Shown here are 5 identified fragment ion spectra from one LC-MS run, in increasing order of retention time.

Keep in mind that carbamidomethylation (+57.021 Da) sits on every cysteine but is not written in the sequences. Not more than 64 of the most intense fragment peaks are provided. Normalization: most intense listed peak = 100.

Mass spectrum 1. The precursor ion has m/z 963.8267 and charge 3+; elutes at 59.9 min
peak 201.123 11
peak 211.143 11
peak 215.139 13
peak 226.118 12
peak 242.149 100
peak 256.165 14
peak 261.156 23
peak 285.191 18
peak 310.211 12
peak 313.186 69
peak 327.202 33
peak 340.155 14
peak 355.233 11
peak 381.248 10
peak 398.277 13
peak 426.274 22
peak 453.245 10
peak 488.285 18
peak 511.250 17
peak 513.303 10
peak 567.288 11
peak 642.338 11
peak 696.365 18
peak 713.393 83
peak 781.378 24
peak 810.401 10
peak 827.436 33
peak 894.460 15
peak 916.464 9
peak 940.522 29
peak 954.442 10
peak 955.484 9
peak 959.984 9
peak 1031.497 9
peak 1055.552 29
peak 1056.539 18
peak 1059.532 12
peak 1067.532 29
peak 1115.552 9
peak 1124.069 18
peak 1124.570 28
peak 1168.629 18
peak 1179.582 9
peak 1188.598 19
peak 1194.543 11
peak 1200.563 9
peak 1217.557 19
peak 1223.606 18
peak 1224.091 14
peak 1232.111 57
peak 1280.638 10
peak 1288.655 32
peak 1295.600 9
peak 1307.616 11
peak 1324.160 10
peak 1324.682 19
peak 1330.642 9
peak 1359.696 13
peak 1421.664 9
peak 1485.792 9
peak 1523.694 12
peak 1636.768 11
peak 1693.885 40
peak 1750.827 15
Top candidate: AVAALSEISESHPNSNLLDLNPQNINK picked at isotope +1 - fairly high, 90%
Mods: none
Intensity explained: 68%
From protein: AP-2 complex subunit beta (AP2B1, P63010)
Location: 180-206
Residues the ladder does not order: A1-V2, S9-H12, P13-L17, P22-Q23, N24-I25, N26-K27
Fragment matches:
peak 201.123 11 internal-LS
peak 211.143 11 unassigned
peak 215.139 13 unassigned
peak 226.118 12 internal-PQ
peak 242.149 100 b3
peak 256.165 14 internal-AAL
peak 261.156 23 y2
peak 285.191 18 a4
peak 310.211 12 unassigned
peak 313.186 69 b4
peak 327.202 33 unassigned
peak 340.155 14 unassigned
peak 355.233 11 internal-VAAL
peak 381.248 10 unassigned
peak 398.277 13 a5
peak 426.274 22 b5
peak 453.245 10 internal-LNPQ
peak 488.285 18 y4
peak 511.250 17 unassigned
peak 513.303 10 b6
peak 567.288 11 internal-PQNIN
peak 642.338 11 b7
peak 696.365 18 y6-17
peak 713.393 83 y6
peak 781.378 24 unassigned
peak 810.401 10 y7-17
peak 827.436 33 y7
peak 894.460 15 unassigned
peak 916.464 9 unassigned
peak 940.522 29 y8
peak 954.442 10 unassigned
peak 955.484 9 unassigned
peak 959.984 9 unassigned
peak 1031.497 9 unassigned
peak 1055.552 29 y9
peak 1056.539 18 unassigned
peak 1059.532 12 unassigned
peak 1067.532 29 y19^2+
peak 1115.552 9 y20-17^2+
peak 1124.069 18 y20^2+
peak 1124.570 28 y20^2+ 13C
peak 1168.629 18 y10
peak 1179.582 9 y21-18^2+
peak 1188.598 19 y21^2+
peak 1194.543 11 unassigned
peak 1200.563 9 unassigned
peak 1217.557 19 unassigned
peak 1223.606 18 y22-17^2+
peak 1224.091 14 unassigned
peak 1232.111 57 y22^2+
peak 1280.638 10 unassigned
peak 1288.655 32 y23^2+
peak 1295.600 9 unassigned
peak 1307.616 11 unassigned
peak 1324.160 10 y24^2+
peak 1324.682 19 unassigned
peak 1330.642 9 unassigned
peak 1359.696 13 y25^2+
peak 1421.664 9 unassigned
peak 1485.792 9 unassigned
peak 1523.694 12 unassigned
peak 1636.768 11 unassigned
peak 1693.885 40 y15
peak 1750.827 15 unassigned

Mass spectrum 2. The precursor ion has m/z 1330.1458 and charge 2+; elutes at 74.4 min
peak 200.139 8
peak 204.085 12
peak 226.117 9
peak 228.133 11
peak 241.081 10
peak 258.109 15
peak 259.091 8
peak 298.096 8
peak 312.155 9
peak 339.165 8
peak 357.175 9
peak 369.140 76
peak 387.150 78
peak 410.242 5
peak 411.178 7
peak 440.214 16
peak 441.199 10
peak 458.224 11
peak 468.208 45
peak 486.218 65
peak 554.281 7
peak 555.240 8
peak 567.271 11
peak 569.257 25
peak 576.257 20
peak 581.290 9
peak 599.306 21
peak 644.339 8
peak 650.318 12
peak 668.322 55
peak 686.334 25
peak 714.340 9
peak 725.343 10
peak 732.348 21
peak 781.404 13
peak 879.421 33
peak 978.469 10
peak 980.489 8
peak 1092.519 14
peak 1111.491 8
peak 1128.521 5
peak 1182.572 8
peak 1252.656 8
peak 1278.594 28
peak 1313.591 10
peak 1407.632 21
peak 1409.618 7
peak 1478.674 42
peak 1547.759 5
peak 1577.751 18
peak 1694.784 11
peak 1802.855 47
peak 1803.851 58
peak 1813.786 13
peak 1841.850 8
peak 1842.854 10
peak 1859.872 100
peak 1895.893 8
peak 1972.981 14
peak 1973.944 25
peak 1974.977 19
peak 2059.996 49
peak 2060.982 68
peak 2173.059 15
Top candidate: EEQVISLGPQVAEGENVFGVCHIF picked at isotope +1 - fairly high, 90%
Mods: only the fixed ones
Intensity explained: 74%
From protein: Small ribosomal subunit protein uS11 (RPS14, P62263)
Location: 11-34
Residues the ladder does not order: P9-Q10, G14-E15, G19-V20, C21-F24
Fragment matches:
peak 200.139 8 internal-QV-28
peak 204.085 12 unassigned
peak 226.117 9 internal-PQ
peak 228.133 11 internal-QV
peak 241.081 10 b2-18
peak 258.109 15 internal-EQ
peak 259.091 8 b2
peak 298.096 8 internal-CH
peak 312.155 9 unassigned
peak 339.165 8 internal-EQV-18
peak 357.175 9 internal-EQV
peak 369.140 76 b3-18
peak 387.150 78 b3
peak 410.242 5 unassigned
peak 411.178 7 internal-CHI
peak 440.214 16 unassigned
peak 441.199 10 unassigned
peak 458.224 11 a4
peak 468.208 45 b4-18
peak 486.218 65 b4
peak 554.281 7 unassigned
peak 555.240 8 unassigned
peak 567.271 11 unassigned
peak 569.257 25 unassigned
peak 576.257 20 y4
peak 581.290 9 b5-18
peak 599.306 21 b5
peak 644.339 8 unassigned
peak 650.318 12 unassigned
peak 668.322 55 b6-18
peak 686.334 25 b6
peak 714.340 9 unassigned
peak 725.343 10 unassigned
peak 732.348 21 y6
peak 781.404 13 b7-18
peak 879.421 33 y7
peak 978.469 10 y8
peak 980.489 8 unassigned
peak 1092.519 14 y9
peak 1111.491 8 unassigned
peak 1128.521 5 unassigned
peak 1182.572 8 unassigned
peak 1252.656 8 unassigned
peak 1278.594 28 y11
peak 1313.591 10 unassigned
peak 1407.632 21 y12
peak 1409.618 7 unassigned
peak 1478.674 42 y13
peak 1547.759 5 unassigned
peak 1577.751 18 y14
peak 1694.784 11 unassigned
peak 1802.855 47 y16
peak 1803.851 58 y16 13C
peak 1813.786 13 unassigned
peak 1841.850 8 y17-18
peak 1842.854 10 y17-17
peak 1859.872 100 y17
peak 1895.893 8 unassigned
peak 1972.981 14 y18
peak 1973.944 25 unassigned
peak 1974.977 19 unassigned
peak 2059.996 49 y19
peak 2060.982 68 unassigned
peak 2173.059 15 y20

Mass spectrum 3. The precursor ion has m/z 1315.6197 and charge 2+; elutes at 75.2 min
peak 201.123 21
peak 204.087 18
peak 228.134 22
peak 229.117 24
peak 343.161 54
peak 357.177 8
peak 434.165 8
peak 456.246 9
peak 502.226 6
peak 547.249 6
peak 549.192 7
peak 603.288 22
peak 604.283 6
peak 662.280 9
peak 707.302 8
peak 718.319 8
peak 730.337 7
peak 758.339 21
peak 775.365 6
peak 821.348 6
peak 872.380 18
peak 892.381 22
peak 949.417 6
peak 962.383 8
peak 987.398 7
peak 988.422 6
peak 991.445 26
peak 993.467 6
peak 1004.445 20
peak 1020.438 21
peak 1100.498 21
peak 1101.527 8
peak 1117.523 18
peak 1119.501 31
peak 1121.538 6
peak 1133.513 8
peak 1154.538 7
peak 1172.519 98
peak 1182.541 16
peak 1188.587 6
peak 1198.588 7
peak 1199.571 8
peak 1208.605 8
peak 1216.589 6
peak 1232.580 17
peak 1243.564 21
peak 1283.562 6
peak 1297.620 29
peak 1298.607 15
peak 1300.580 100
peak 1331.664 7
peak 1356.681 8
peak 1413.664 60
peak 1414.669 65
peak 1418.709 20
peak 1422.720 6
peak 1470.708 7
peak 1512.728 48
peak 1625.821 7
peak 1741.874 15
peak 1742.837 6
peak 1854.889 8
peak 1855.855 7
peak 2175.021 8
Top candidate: DLNLDGFNDIVIGAPLEDDHGGAVY picked at isotope +1 - fairly high, 90%
Mods: none
Intensity explained: 65%
From protein: Integrin alpha-1 (ITGA1, P56199)
Location: 580-604
Residues the ladder does not order: D1-L2, D5-F7, N8-D9, P15-L16, E17-D18, H20-Y25
Fragment matches:
peak 201.123 21 a2
peak 204.087 18 unassigned
peak 228.134 22 internal-LN
peak 229.117 24 b2
peak 343.161 54 b3
peak 357.177 8 unassigned
peak 434.165 8 internal-DGFN
peak 456.246 9 b4
peak 502.226 6 unassigned
peak 547.249 6 unassigned
peak 549.192 7 unassigned
peak 603.288 22 y6
peak 604.283 6 unassigned
peak 662.280 9 unassigned
peak 707.302 8 internal-PLEDDH
peak 718.319 8 y7
peak 730.337 7 unassigned
peak 758.339 21 b7-17
peak 775.365 6 b7
peak 821.348 6 unassigned
peak 872.380 18 b8-17
peak 892.381 22 unassigned
peak 949.417 6 unassigned
peak 962.383 8 y9
peak 987.398 7 b9-17
peak 988.422 6 unassigned
peak 991.445 26 unassigned
peak 993.467 6 unassigned
peak 1004.445 20 b9
peak 1020.438 21 unassigned
peak 1100.498 21 b10-17
peak 1101.527 8 unassigned
peak 1117.523 18 b10
peak 1119.501 31 unassigned
peak 1121.538 6 unassigned
peak 1133.513 8 unassigned
peak 1154.538 7 unassigned
peak 1172.519 98 y11
peak 1182.541 16 unassigned
peak 1188.587 6 a11
peak 1198.588 7 b11-18
peak 1199.571 8 b11-17
peak 1208.605 8 unassigned
peak 1216.589 6 b11
peak 1232.580 17 unassigned
peak 1243.564 21 y12
peak 1283.562 6 unassigned
peak 1297.620 29 unassigned
peak 1298.607 15 unassigned
peak 1300.580 100 y13
peak 1331.664 7 unassigned
peak 1356.681 8 unassigned
peak 1413.664 60 y14
peak 1414.669 65 y14 13C
peak 1418.709 20 unassigned
peak 1422.720 6 unassigned
peak 1470.708 7 unassigned
peak 1512.728 48 y15
peak 1625.821 7 y16
peak 1741.874 15 unassigned
peak 1742.837 6 unassigned
peak 1854.889 8 y18
peak 1855.855 7 unassigned
peak 2175.021 8 unassigned

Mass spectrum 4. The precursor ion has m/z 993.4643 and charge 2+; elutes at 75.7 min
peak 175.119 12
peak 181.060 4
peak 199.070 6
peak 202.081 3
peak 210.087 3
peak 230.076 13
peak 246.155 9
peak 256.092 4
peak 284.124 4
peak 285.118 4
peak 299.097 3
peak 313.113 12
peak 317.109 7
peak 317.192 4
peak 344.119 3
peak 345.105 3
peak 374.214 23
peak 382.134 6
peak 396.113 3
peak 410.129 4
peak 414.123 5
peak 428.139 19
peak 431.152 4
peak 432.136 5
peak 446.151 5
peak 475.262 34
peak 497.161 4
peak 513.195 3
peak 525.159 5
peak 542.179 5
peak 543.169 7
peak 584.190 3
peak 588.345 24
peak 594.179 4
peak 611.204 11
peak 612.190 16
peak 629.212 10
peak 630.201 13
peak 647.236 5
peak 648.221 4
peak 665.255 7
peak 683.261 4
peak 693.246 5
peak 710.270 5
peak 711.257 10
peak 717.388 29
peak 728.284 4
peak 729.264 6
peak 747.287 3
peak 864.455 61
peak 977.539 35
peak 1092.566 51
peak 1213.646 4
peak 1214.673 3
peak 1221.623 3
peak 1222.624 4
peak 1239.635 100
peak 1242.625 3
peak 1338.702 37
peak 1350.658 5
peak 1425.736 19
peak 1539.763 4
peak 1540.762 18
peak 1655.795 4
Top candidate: ESGGDNSVFDIFELTGAAR picked at isotope +1 - fairly high, 90%
Mods: none
Intensity explained: 79%
From protein: Thrombospondin-1 (THBS1, P07996)
Location: 23-41
Residues the ladder does not order: E1-D5
Fragment matches:
peak 175.119 12 y1
peak 181.060 4 unassigned
peak 199.070 6 b2-18
peak 202.081 3 internal-NS
peak 210.087 3 unassigned
peak 230.076 13 internal-DN
peak 246.155 9 y2
peak 256.092 4 b3-18
peak 284.124 4 unassigned
peak 285.118 4 unassigned
peak 299.097 3 internal-DNS-18
peak 313.113 12 b4-18
peak 317.109 7 internal-DNS
peak 317.192 4 y3
peak 344.119 3 internal-GGDN
peak 345.105 3 unassigned
peak 374.214 23 y4
peak 382.134 6 unassigned
peak 396.113 3 unassigned
peak 410.129 4 unassigned
peak 414.123 5 unassigned
peak 428.139 19 b5-18
peak 431.152 4 unassigned
peak 432.136 5 unassigned
peak 446.151 5 b5
peak 475.262 34 y5
peak 497.161 4 unassigned
peak 513.195 3 unassigned
peak 525.159 5 unassigned
peak 542.179 5 b6-18
peak 543.169 7 b6-17
peak 584.190 3 unassigned
peak 588.345 24 y6
peak 594.179 4 unassigned
peak 611.204 11 unassigned
peak 612.190 16 unassigned
peak 629.212 10 b7-18
peak 630.201 13 b7-17
peak 647.236 5 unassigned
peak 648.221 4 unassigned
peak 665.255 7 unassigned
peak 683.261 4 unassigned
peak 693.246 5 unassigned
peak 710.270 5 unassigned
peak 711.257 10 unassigned
peak 717.388 29 y7
peak 728.284 4 b8-18
peak 729.264 6 b8-17
peak 747.287 3 unassigned
peak 864.455 61 y8
peak 977.539 35 y9
peak 1092.566 51 y10
peak 1213.646 4 unassigned
peak 1214.673 3 unassigned
peak 1221.623 3 y11-18
peak 1222.624 4 y11-18 13C
peak 1239.635 100 y11
peak 1242.625 3 unassigned
peak 1338.702 37 y12
peak 1350.658 5 unassigned
peak 1425.736 19 y13
peak 1539.763 4 y14
peak 1540.762 18 y14 13C
peak 1655.795 4 unassigned

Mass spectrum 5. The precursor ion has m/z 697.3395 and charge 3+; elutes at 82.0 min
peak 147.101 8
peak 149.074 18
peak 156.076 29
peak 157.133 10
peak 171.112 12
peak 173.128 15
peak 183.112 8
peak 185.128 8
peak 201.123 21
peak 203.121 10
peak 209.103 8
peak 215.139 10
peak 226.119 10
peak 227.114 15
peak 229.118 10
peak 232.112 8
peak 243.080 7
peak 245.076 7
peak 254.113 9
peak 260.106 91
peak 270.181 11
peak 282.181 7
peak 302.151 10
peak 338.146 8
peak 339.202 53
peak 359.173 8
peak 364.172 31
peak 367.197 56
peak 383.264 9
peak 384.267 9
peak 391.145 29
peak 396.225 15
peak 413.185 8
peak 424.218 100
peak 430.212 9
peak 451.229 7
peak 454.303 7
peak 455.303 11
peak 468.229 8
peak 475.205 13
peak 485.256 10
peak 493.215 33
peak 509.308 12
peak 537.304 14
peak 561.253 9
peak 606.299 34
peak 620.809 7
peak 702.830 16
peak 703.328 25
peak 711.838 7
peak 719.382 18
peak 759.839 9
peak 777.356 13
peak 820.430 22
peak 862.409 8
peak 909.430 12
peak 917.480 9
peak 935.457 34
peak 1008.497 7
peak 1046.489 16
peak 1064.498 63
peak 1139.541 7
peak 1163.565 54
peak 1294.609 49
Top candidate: (pyro)-QAALGIMQMVEDTLIEHAH - high, 99%
Mods: cyclisation to pyroglutamate on the N-terminus
Intensity explained: 85%
From protein: Insulin-degrading enzyme (IDE, P14735)
Location: 736-754
Residues the ladder does not order: Q1-A3
Fragment matches:
peak 147.101 8 unassigned
peak 149.074 18 unassigned
peak 156.076 29 y1
peak 157.133 10 internal-AL-28
peak 171.112 12 internal-LG
peak 173.128 15 unassigned
peak 183.112 8 unassigned
peak 185.128 8 internal-AL
peak 201.123 21 internal-VE-28
peak 203.121 10 unassigned
peak 209.103 8 y2-18
peak 215.139 10 internal-TL
peak 226.119 10 a3
peak 227.114 15 y2
peak 229.118 10 internal-VE
peak 232.112 8 internal-MQ-28
peak 243.080 7 unassigned
peak 245.076 7 internal-ED
peak 254.113 9 b3
peak 260.106 91 internal-MQ
peak 270.181 11 unassigned
peak 282.181 7 unassigned
peak 302.151 10 internal-GIM
peak 338.146 8 internal-EHA
peak 339.202 53 a4
peak 359.173 8 internal-QMV
peak 364.172 31 y3
peak 367.197 56 b4
peak 383.264 9 unassigned
peak 384.267 9 unassigned
peak 391.145 29 internal-MQM
peak 396.225 15 a5
peak 413.185 8 unassigned
peak 424.218 100 b5
peak 430.212 9 internal-GIMQ
peak 451.229 7 internal-IEHA
peak 454.303 7 unassigned
peak 455.303 11 unassigned
peak 468.229 8 y8^2+
peak 475.205 13 y4-18
peak 485.256 10 unassigned
peak 493.215 33 y4
peak 509.308 12 a6
peak 537.304 14 b6
peak 561.253 9 unassigned
peak 606.299 34 y5
peak 620.809 7 unassigned
peak 702.830 16 y12-18^2+
peak 703.328 25 y12-17^2+
peak 711.838 7 y12^2+
peak 719.382 18 y6
peak 759.839 9 unassigned
peak 777.356 13 y13^2+
peak 820.430 22 y7
peak 862.409 8 y15^2+
peak 909.430 12 b9-18
peak 917.480 9 unassigned
peak 935.457 34 y8
peak 1008.497 7 b10-18
peak 1046.489 16 y9-18
peak 1064.498 63 y9
peak 1139.541 7 unassigned
peak 1163.565 54 y10
peak 1294.609 49 y11

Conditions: The biological material was derived from Homo sapiens. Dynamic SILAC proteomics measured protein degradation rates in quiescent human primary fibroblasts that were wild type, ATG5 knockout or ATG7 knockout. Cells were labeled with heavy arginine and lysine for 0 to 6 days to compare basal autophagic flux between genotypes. Conditions of this sample: strain: HCA2-hTert; material: primary fibroblasts; genotype: ATG5 knockout; treatment: heavy SILAC labeling (13C6 Arg, 13C6 Lys); time: 4 days of labeling; medium: SILAC MEM with 15% dialyzed FBS; setting: confluent quiescent culture; fraction: 4. Fragmentation type: HCD.